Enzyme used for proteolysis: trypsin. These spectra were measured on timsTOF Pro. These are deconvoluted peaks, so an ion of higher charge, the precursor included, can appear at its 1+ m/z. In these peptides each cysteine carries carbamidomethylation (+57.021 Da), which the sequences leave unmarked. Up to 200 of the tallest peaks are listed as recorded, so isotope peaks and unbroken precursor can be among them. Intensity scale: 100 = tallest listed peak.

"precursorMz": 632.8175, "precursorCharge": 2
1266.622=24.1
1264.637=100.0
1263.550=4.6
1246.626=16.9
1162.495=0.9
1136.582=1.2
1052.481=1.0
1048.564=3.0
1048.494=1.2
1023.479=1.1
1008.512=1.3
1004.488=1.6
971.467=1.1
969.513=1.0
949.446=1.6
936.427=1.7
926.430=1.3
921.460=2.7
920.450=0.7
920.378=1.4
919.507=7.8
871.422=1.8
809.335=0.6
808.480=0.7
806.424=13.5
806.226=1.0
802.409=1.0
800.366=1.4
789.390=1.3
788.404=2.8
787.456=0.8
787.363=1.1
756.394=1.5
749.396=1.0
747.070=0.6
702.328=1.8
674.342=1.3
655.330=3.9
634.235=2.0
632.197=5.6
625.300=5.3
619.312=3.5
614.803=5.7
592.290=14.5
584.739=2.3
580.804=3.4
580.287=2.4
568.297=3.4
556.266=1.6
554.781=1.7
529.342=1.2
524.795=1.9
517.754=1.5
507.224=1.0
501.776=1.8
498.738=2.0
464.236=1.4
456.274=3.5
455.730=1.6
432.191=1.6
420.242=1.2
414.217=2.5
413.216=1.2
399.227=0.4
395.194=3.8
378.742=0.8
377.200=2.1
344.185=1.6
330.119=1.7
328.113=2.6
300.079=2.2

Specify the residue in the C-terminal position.
Lysine, symbol K.

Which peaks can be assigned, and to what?
377.200 y3, 464.236 y4, 592.290 y5, 806.424 y6, 919.507 y7, 1048.564 y8, 568.297 y9(2+), 788.404 y6-H2O, 789.390 y6-NH3, 328.113 b3-H2O, 655.330 b5-H2O, 871.422 b7-NH3, 971.467 b8-H2O

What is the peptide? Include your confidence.
1) ESELK[hydroxyisobutyryl]QSTEK (0.90)

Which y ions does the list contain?
y3, y4, y5, y6, y7, y8 and y9.

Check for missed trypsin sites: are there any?
No.

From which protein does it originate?
A-kinase anchor protein 12 (Akap12, Q9WTQ5), residues 215 to 224.